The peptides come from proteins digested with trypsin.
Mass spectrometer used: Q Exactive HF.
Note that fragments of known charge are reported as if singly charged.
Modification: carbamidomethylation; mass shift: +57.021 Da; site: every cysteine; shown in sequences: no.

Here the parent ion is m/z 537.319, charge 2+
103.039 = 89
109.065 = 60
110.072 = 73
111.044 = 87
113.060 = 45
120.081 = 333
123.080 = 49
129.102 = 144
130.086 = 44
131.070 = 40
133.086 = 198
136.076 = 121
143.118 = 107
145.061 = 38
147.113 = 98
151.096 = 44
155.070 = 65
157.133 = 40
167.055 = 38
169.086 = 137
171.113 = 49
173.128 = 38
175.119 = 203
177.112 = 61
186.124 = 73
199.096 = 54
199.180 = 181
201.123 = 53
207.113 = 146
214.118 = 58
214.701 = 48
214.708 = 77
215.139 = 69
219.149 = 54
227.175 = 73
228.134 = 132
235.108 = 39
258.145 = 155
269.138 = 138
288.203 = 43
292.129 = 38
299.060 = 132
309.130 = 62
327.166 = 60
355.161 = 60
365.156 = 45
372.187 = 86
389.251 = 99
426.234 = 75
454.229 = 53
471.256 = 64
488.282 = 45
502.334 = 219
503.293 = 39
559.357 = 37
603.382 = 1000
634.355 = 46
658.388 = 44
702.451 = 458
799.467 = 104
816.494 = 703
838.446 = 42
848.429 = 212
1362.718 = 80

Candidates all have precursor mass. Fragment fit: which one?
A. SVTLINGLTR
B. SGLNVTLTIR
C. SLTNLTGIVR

B, which is SGLNVTLTIR. Ion types: b and y; matched: 2 for A, 11 for B and 2 for C.

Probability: 0.99
Ions assigned: y5 (603.382), y7 (816.494), y6 (702.451), y4 (502.334), y1 (175.119), b3 (258.145), internal LN (228.134), internal GL-CO (143.118), y7-NH3 (799.467), y3 (389.251), b4 (372.187), internal NV-CO (186.124), internal TL (215.139), b5 (471.256), b4-NH3 (355.161), internal NV (214.118), b5-NH3 (454.229), internal VT (201.123), internal GL (171.113), y2 (288.203), b2 (145.061), internal VT-CO (173.128)